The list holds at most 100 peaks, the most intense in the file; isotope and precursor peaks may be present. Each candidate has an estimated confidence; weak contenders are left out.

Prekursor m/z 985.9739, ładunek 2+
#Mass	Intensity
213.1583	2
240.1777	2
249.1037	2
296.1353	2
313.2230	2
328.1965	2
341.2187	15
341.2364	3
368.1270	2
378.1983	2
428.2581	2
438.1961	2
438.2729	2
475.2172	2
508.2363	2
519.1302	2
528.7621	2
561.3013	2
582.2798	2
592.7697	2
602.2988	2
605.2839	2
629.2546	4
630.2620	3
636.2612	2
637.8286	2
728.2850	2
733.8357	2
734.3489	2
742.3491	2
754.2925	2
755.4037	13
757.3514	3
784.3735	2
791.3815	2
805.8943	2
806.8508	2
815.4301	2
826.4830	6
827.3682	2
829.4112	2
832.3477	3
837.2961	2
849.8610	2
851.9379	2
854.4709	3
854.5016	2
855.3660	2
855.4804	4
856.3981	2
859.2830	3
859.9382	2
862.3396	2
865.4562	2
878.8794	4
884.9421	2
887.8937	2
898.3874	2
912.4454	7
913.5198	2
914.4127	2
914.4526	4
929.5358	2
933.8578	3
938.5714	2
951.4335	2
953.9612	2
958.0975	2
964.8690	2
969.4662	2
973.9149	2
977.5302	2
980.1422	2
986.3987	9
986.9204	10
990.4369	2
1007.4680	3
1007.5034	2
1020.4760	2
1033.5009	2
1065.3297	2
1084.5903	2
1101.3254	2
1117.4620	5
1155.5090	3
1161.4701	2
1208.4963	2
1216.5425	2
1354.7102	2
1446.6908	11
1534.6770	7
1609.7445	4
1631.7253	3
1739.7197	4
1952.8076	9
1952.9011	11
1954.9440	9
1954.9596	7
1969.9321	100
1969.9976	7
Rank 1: LVGAPPGYVGYEEGGYLTE
P(correct): 99%
Chemical formula: C91H131N19O30 | Matched intensity: 17% | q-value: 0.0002 | Observed mass: 1969.933 Da | Specificity: one end was not made by the enzyme
Labelled peaks: b2 at 213.1583, y2 at 249.1037, a4 at 313.2230, b4 at 341.2187, b5 at 438.2729, y5 at 582.2798, b8 at 755.4037, a9 at 826.4830, b9 at 854.4709, y10 at 1117.4620, y11 at 1216.5425, b15 at 1446.6908, b16 at 1609.7445

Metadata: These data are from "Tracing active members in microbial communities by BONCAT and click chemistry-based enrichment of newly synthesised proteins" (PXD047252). The study's record names Saccharomyces cerevisiae and Escherichia coli str. K-12 substr. W3110. The sample: extract: newly synthesised protein eluate (amino acid-blocked streptavidin beads). The digest was prepared with trypsin. Mass spectrometer used: Bruker Daltonics timsTOF series.